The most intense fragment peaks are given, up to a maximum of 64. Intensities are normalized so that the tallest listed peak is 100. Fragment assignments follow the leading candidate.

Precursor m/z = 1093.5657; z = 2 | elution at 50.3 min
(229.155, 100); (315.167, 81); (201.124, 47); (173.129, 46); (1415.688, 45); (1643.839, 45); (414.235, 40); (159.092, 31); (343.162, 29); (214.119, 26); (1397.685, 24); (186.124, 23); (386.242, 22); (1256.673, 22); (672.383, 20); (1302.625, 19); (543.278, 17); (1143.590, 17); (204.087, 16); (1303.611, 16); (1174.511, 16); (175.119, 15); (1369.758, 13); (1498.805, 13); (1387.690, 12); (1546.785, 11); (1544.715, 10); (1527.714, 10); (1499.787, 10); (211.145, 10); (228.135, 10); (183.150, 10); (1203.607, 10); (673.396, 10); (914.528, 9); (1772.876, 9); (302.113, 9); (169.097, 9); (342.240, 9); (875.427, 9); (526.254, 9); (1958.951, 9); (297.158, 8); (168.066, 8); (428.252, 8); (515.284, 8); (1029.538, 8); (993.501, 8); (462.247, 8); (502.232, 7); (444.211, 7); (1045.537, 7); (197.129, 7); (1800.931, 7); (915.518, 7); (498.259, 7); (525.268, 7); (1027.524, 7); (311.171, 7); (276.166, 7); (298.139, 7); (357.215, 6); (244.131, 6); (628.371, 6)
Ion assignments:
- 175.119: y1 +R
- 276.166: y2 +T
- 462.247: y3 +W
- 672.383: y5 +PI
- 914.528: y7 +NK
- 1029.538: y8 +D
- 515.284: y8++
- 1143.590: y9 +N
- 1256.673: y10 +L
- 1369.758: y11 +I
- 1498.805: y12 +E
- 993.501: y15++ +WDW
- 201.124: b2 +TV
- 502.232: b4 +WD
- 173.129: a2
- 343.162: internal-LND
- 159.092: immonium W
Top candidate: TVWDWEILNDNKPIWTR (confidence 99%)
Modified residues: none; Precursor error: +9.7 ppm; Share of listed intensity explained: 29%

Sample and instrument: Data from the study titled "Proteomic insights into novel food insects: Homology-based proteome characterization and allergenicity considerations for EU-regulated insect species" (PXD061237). The sample: material: dried whole insect powder. Enzyme: trypsin. What were the spectra measured on? Q Exactive HF.